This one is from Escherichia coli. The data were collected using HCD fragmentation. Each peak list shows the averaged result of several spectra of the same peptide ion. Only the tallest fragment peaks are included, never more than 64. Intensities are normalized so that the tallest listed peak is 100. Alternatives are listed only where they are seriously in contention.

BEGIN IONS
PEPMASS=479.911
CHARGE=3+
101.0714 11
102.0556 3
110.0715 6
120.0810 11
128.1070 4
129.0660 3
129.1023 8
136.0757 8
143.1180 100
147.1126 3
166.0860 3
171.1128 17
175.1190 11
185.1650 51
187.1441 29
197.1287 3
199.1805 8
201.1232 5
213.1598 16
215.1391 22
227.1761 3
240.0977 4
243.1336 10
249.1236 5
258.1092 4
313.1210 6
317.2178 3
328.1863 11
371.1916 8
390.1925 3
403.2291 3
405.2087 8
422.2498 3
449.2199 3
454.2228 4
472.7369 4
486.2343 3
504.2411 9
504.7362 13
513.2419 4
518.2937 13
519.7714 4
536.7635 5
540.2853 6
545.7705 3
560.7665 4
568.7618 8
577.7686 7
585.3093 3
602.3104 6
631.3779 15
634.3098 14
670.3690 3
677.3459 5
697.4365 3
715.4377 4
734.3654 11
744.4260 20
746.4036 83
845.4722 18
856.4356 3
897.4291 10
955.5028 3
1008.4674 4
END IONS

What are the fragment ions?
166.0860 y_1
313.1210 y_2
540.2853 y_4
677.3459 y_5
734.3654 y_6
897.4291 y_7
449.2199 y_7 2+
513.2419 y_8 2+
577.7686 y_9 2+
634.3098 y_10 2+
171.1128 b_2
249.1236 y_2-CH4SO
670.3690 y_6-CH4SO
1008.4674 y_8-NH3
504.7362 y_8-NH3 2+
545.7705 y_9-CH4SO 2+
568.7618 y_9-H2O 2+
602.3104 y_10-CH4SO 2+
143.1180 a_2
371.1916 internal-LEQ
422.2498 internal-GHKV
101.0714 imm Q
102.0556 imm E
110.0715 imm H
120.0810 imm F
136.0757 imm Y

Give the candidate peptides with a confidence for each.
1. GILEQYGHKVM(+15.99)F, 99%